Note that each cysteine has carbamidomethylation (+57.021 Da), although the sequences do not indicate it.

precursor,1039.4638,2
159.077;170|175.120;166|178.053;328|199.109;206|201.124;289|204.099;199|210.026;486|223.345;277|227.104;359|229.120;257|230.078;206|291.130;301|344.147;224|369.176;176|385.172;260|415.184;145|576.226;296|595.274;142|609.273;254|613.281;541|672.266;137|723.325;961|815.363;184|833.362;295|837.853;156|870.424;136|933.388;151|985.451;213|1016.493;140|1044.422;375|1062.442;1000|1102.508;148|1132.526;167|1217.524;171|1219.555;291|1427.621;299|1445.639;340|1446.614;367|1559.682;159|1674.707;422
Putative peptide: NDPESFDKEPTADLDISAN
ID confidence: 0.90
Explained intensity: 42%; Backbone bonds with an ion: 8 of 18; Species: Saccharomyces cerevisiae; Observed mass: 2076.913 Da; Cleavage: one end was not made by the enzyme; Order taken from the database: N1-D2, P3-K8, P10-D13, A18-N19
Peak identities: 204.099 y2, 230.078 b2, 291.130 y3, 344.147 int. DLD, 385.172 int. PTAD, 415.184 int. ADLD, 613.281 int. PTADLD, 672.266 b6-H2O, 837.853 b15²⁺, 933.388 b8, 1016.493 y10, 1044.422 b9-H2O, 1062.442 b9, 1446.614 b13, 1559.682 b14, 1674.707 b15

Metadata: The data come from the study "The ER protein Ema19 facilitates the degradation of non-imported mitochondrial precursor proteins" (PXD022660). The study's record names Chlamydomonas reinhardtii and Saccharomyces cerevisiae. Recorded for this sample: material: cell lysate; medium: full medium with 2% glucose; extract: GFP-Trap co-immunoprecipitation, on-bead tryptic digest. The peptides result from digestion with trypsin. Tandem mass spectra were obtained on Q Exactive HF. Charge deconvolution was applied to those fragments whose charge was readable.